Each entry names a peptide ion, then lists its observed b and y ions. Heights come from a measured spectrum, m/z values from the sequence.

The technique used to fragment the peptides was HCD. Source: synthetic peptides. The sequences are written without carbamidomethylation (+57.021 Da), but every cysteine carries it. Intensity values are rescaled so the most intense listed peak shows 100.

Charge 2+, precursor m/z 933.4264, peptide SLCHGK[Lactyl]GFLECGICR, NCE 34
175.12 100% y1+, 201.12 16% b2+, 555.23 30% b5+, 656.31 8% y10++, 812.37 37% b7+

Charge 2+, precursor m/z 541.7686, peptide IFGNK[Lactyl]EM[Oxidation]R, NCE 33
175.12 11% y1+, 261.16 14% b2+, 318.18 2% b3+, 322.15 8% y2+, 383.18 4% y5++, 411.69 2% y6++, 451.20 13% y3+, 485.23 22% y7++
651.31 8% y4+, 765.36 12% y5+, 822.38 100% y6+, 969.45 32% y7+

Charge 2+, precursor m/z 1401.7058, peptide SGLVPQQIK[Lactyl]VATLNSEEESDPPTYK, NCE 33
147.11 1% y1+, 258.14 12% b3+, 310.18 1% y2+, 357.21 2% b4+, 411.22 1% y3+, 454.27 1% b5+, 508.28 7% y4+, 582.32 1% b6+
605.33 100% y5+, 710.38 2% b7+, 720.36 2% y6+, 807.39 2% y7+, 823.47 2% b8+, 936.43 2% y8+, 1023.58 2% b9+, 1065.47 2% y9+
1281.55 2% y11+, 1395.59 5% y12+, 1508.68 2% y13+, 1609.72 4% y14+, 1680.76 7% y15+, 1779.83 3% y16+, 1979.94 2% y17+

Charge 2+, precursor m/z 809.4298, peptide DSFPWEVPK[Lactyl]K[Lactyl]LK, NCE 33
147.11 14% y1+, 203.07 5% b2+, 260.20 5% y2+, 447.19 4% b4+, 460.31 15% y3+, 634.87 22% y9++, 660.43 3% y4+, 757.48 100% y5+
856.55 37% y6+, 985.59 34% y7+, 1171.67 24% y8+, 1268.72 25% y9+

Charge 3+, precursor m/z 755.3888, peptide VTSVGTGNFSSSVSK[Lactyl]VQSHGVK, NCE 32
147.11 29% y1+, 201.12 64% b2+, 246.18 4% y2+, 288.16 19% b3+, 303.20 25% y3+, 387.22 2% b4+, 440.26 28% y4+, 521.29 4% y9++
527.29 27% y5+, 545.29 1% b6+, 655.35 31% y6+, 657.85 6% y12++, 701.37 12% y13++, 754.42 55% y7+, 755.87 23% b15++, 774.90 14% y14++
805.41 6% b16++, 831.93 15% y15++, 860.44 25% y16++, 863.43 12% b9+, 910.96 14% y17++, 939.47 100% y18++, 950.46 3% b10+, 954.54 19% y8+
981.48 7% b19++, 1032.52 32% y20++, 1037.49 2% b11+, 1041.57 62% y9+, 1083.05 4% y21++, 1140.64 8% y10+, 1223.59 1% b13+, 1227.67 26% y11+
1314.70 11% y12+, 1401.73 37% y13+, 1548.80 1% y14+, 1662.84 7% y15+, 1719.87 2% y16+

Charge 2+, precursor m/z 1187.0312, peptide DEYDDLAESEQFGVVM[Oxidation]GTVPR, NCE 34
175.12 56% y1+, 245.08 69% b2+, 272.17 100% y2+, 371.24 29% y3+, 408.14 21% b3+, 523.17 31% b4+, 529.31 46% y5+, 638.19 28% b5+
676.34 44% y6+, 775.41 55% y7+, 822.32 28% b7+, 931.50 84% y9+, 1078.57 58% y10+, 1206.63 37% y11+, 1422.70 69% y13+, 1551.75 31% y14+
1622.78 20% y15+